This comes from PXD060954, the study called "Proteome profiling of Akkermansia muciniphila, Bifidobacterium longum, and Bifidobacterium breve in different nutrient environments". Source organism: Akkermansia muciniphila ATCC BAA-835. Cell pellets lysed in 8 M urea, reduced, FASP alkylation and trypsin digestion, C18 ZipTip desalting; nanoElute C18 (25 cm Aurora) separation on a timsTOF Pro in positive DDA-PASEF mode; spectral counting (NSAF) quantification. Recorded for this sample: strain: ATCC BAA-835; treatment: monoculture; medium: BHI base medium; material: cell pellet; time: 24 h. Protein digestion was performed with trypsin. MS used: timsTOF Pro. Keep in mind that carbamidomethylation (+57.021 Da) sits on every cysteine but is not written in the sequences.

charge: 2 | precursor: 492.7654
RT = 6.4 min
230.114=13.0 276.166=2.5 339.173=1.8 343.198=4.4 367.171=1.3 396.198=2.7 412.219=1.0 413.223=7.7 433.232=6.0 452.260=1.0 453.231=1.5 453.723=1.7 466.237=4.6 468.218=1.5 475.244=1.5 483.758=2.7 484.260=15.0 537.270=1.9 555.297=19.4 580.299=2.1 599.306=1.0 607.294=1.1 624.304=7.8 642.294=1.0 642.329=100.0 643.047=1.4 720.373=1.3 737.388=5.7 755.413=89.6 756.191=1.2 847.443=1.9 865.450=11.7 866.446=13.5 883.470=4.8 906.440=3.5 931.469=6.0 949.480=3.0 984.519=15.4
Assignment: TQISAAHTR - very high
Monoisotopic mass: 983.5148 Da | Precursor error: +1.4 ppm | Cleavages seen: 7 of 8 | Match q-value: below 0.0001 | Order taken from the database: T8-R9
Marked peaks: y2 (276.166) | y3 (413.223) | y4 (484.260) | y5 (555.297) | y6 (642.329) | y7 (755.413) | y8 (883.470) | b2 (230.114) | b3 (343.198) | y3-NH3 (396.198) | y8-H2O (865.450) | y8-NH3 (866.446) | y8-H2O^2+ (433.232) | b4-H2O (412.219) | precursor-H2O^2+ (483.758) | precursor (984.519) | internal SAAH (367.171)